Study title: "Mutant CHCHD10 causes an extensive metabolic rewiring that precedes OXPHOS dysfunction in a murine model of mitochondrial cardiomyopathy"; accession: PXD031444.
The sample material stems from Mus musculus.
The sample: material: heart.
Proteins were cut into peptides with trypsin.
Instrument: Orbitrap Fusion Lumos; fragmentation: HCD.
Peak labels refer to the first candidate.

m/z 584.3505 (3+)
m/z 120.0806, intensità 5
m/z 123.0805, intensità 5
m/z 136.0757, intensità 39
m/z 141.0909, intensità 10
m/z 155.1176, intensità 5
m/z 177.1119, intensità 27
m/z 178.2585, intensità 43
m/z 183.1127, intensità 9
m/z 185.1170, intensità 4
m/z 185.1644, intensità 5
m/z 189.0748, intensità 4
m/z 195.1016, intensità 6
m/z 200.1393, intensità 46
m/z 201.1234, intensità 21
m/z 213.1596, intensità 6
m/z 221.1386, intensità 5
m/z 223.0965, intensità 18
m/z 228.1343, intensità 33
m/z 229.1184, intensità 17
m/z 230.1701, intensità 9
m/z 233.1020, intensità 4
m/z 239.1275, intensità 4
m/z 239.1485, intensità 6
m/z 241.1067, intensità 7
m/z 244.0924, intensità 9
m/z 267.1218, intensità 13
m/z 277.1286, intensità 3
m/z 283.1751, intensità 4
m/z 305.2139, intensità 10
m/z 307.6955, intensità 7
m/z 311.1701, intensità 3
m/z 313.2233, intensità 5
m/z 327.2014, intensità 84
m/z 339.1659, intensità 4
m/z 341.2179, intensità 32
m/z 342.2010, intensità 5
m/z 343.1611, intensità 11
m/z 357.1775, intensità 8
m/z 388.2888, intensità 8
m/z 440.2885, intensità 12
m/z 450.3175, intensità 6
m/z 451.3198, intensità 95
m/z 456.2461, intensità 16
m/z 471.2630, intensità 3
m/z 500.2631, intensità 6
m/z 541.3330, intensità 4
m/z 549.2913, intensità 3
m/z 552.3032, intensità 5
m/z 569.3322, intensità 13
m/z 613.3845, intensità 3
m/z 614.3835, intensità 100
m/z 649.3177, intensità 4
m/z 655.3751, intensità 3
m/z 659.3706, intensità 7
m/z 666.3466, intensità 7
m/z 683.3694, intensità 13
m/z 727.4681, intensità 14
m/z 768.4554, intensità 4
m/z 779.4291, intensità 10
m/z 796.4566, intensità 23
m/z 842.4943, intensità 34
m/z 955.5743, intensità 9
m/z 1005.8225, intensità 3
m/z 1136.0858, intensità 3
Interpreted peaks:
451.32  y(1) +K[+304.2071]
614.38  y(2) +Y
307.70  y(2)++
727.47  y(3) +I
842.49  y(4) +D
955.57  y(5) +I
228.13  b(2) +NL
341.22  b(3) +L
440.29  b(4) +V
569.33  b(5) +E
683.37  b(6) +N
796.46  b(7) +I
552.30  b(5)-NH3
666.35  b(6)-NH3
779.43  b(7)-NH3
200.14  a(2)
313.22  a(3)
541.33  a(5)
655.38  a(6)
185.16  internal-LV-CO
201.12  internal-VE-CO
213.16  internal-LV
229.12  internal-VE
244.09  internal-EN
339.17  internal-ENI-H2O
342.20  internal-LVE
343.16  internal-VEN
357.18  internal-ENI
456.25  internal-LVEN
136.08  immonium Y
305.21  intact tag
Call: NLLVENIIDIYK[+304.2071] - almost certain
Modifications: a TMTpro tag on K12
Molecular formula: C75[13C]7H136N16[15N]2O23
Monoisotopic mass: 1750.0201 Da
Mass error: +5.4 ppm
Bond coverage: 10 of 11
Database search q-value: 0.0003
Precursor neutral mass: 1750.030 Da
Residues the ladder does not order: N1-L2